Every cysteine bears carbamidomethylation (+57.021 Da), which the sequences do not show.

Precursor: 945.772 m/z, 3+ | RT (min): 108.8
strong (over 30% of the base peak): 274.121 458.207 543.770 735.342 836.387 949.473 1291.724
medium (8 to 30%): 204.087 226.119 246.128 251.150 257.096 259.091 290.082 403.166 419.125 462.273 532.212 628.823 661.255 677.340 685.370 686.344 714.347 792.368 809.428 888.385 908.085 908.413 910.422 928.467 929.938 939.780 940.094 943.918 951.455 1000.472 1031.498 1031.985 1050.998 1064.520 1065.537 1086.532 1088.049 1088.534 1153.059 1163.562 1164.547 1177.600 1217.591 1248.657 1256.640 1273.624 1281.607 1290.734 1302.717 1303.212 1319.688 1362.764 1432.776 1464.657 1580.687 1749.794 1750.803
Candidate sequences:
1. LCEEELNKFWDDGLHLTPQGYDR [0.99]
PTMs: only the fixed ones
Formula: C125H183N33O41S
Matched intensity: 60%
Bonds covered: 15 of 22
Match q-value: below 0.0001
Residues whose order the peaks leave open: W10-D11, G13-L14, P18-R23
Peak identities: 226.119 is int(PQ), 246.128 is a2, 251.150 is int(LH), 274.121 is b2, 290.082 is int(CE), 403.166 is b3, 419.125 is int(CEE), 532.212 is b4, 543.770 is y9^2, 628.823 is y11^2, 661.255 is b5, 677.340 is y12-18^2, 686.344 is y12^2, 735.342 is y6, 836.387 is y7, 888.385 is b7, 908.085 is y22^3, 908.413 is y22^3 13C, 910.422 is y15^2, 939.780 is prec-18^3, 940.094 is prec-17^3, 943.918 is b15^2, 949.473 is y8, 1000.472 is b16^2, 1031.498 is y17^2, 1050.998 is b17^2, 1086.532 is y9, 1088.049 is y18^2, 1163.562 is b9, 1256.640 is y11, 1281.607 is y21^2, 1464.657 is b11, 1749.794 is b14, 1750.803 is b14 13C

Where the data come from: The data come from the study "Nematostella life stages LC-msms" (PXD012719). The material is from Nematostella vectensis. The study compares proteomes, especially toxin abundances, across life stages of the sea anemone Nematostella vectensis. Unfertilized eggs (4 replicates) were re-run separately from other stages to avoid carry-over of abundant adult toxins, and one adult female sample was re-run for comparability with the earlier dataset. Cleaved with trypsin. Peptides were fragmented with HCD and the spectra were recorded on Q Exactive.